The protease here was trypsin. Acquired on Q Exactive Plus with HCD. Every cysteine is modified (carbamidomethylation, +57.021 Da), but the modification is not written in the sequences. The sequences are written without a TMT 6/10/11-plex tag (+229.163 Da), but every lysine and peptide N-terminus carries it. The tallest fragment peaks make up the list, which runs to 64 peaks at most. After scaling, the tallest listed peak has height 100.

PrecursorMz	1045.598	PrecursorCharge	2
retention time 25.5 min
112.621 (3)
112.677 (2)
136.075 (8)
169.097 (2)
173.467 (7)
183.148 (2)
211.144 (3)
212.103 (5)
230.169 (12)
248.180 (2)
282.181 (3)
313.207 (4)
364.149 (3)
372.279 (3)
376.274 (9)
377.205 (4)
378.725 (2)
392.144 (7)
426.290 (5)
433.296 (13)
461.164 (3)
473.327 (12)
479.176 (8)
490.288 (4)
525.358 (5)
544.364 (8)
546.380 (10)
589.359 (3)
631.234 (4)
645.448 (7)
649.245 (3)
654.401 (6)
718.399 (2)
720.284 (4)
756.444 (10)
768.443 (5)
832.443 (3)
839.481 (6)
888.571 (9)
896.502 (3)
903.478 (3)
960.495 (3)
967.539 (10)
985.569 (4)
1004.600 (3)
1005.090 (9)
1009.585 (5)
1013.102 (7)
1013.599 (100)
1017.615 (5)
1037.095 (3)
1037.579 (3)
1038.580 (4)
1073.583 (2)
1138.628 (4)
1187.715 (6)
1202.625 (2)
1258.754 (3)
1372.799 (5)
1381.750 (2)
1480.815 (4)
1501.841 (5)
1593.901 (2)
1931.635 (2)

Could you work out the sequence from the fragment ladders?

In neutral form, the 2+ precursor at m/z 1045.598 has a mass of 2089.181 Da.

y-ion ladder, read starting at the C-terminus, from H2O plus a proton (19.018):
y1 376.274: +357.256 = K(+229.16)
y2 433.296: +57.022 = G
y3 546.380: +113.084 = L/I
y4 645.448: +99.068 = V
y? 888.571: +243.123 = a gap (could be R + S, in either order)
y? 1017.615: +129.044 = E
y? 1187.715: +170.100 = a gap (could be A + V, or G + L/I, in either order)
y? 1258.754: +71.039 = A
y? 1372.799: +114.045 = N
y? 1501.841: +129.042 = E
Last y -> MH+ (whole peptide): 588.35 = a gap of unknown composition

b series | from N-terminus | start H+ (1.007):
b1 377.205: +376.198 = M(+15.99) with the terminal +229.16
b2 490.288: +113.083 = L/I
b3 589.359: +99.071 = V
b4 718.399: +129.040 = E
b5 832.443: +114.044 = N
b6 903.478: +71.035 = A
b7 960.495: +57.017 = G
b8 1073.583: +113.088 = L/I
b9 1202.625: +129.042 = E

Putting the steps together: M[Oxidation]LVENAGLE[gap 243.123]VLGK. This is not a full sequence. L = Leu or Ile.

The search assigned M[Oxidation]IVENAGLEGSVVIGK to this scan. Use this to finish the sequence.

GSV accounts for the 243.123 gap (calc. 243.122).
Whole peptide: calculated 2089.186 Da, measured 2089.181.

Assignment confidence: secure
Ion assignments:
230.17 → tag ion
376.27 → y(1)
377.21 → b(1)
426.29 → b(2)-CH4SO
433.30 → y(2)
490.29 → b(2)
525.36 → b(3)-CH4SO
546.38 → y(3)
589.36 → b(3)
645.45 → y(4)
654.40 → b(4)-CH4SO
718.40 → b(4)
768.44 → b(5)-CH4SO
832.44 → b(5)
839.48 → b(6)-CH4SO
888.57 → y(7)
896.50 → b(7)-CH4SO
903.48 → b(6)
960.50 → b(7)
1009.59 → b(8)-CH4SO
1013.60 → precursor-CH4SO(2+)
1017.62 → y(8)
1073.58 → b(8)
1138.63 → b(9)-CH4SO
1187.72 → y(10)
1202.63 → b(9)
1258.75 → y(11)
1372.80 → y(12)
1381.75 → b(12)-CH4SO
1480.82 → b(13)-CH4SO
1501.84 → y(13)
1593.90 → b(14)-CH4SO